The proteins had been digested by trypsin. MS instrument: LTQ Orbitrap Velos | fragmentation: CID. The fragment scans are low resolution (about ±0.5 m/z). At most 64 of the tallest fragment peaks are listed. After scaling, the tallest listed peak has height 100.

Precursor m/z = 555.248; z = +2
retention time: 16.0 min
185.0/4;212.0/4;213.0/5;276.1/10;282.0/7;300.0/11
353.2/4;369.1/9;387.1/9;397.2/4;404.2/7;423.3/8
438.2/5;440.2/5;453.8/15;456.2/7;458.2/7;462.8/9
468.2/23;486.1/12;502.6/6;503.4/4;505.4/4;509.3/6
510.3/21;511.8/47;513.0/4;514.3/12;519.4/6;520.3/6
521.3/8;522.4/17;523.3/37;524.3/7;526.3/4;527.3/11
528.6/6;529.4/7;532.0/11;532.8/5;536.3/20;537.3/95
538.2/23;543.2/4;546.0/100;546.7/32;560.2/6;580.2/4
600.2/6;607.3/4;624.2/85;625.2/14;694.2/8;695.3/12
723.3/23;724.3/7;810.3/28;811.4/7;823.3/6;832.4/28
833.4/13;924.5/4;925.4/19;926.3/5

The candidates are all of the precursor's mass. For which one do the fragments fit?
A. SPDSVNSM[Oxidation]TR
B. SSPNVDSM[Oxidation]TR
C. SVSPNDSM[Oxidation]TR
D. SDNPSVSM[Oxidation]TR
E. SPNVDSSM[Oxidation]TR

SPDSVNSM[Oxidation]TR (A). Matches (b and y ions) = 14 for A, 8 for B, 6 for C, 7 for D and 10 for E.

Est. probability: 99%
Peak identities: 185.0 (b2+), 276.1 (y2+), 282.0 (b3-H2O+), 300.0 (b3+), 369.1 (b4-H2O+), 387.1 (b4+), 423.3 (y3+), 458.2 (a5+), 468.2 (b5-H2O+), 486.1 (b5+), 510.3 (y4+), 511.8 (y9++), 546.0 (parent-H2O++), 600.2 (b6+), 624.2 (y5+), 625.2 (y5+ isotope), 723.3 (y6+), 724.3 (y6+ isotope), 810.3 (y7+), 811.4 (y7+ isotope), 925.4 (y8+), 926.3 (y8+ isotope)